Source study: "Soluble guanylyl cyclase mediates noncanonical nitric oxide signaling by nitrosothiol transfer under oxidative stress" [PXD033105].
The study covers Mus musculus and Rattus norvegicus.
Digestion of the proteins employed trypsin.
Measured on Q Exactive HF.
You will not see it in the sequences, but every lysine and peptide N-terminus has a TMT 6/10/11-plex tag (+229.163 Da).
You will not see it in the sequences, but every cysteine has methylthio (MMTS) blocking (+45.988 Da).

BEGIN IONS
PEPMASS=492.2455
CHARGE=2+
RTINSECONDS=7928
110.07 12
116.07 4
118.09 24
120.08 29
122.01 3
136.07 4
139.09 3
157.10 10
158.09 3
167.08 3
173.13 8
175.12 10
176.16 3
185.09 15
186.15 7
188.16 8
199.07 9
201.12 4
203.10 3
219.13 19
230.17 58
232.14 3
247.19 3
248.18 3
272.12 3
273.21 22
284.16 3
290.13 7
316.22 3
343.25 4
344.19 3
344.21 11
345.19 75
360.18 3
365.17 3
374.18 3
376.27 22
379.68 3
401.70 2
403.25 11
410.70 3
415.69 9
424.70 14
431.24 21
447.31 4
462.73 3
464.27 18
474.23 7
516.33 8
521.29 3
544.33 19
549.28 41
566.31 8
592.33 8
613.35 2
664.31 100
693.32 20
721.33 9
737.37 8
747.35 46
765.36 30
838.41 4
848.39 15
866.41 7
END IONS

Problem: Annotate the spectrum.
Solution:
b4 664.31
b1 345.19
tag ion 230.17
b5-H2O 747.35
b3 549.28
b5 765.36
immonium F 120.08
y1 118.09
y2 219.13
a2 464.27
int. TT-H2O 185.09
b6-H2O 848.39
a5 737.37
b6 866.41
a6 838.41
y2-H2O 201.12
a3 521.29
int. TT 203.10

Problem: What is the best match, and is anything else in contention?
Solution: DFGDTTV (0.99)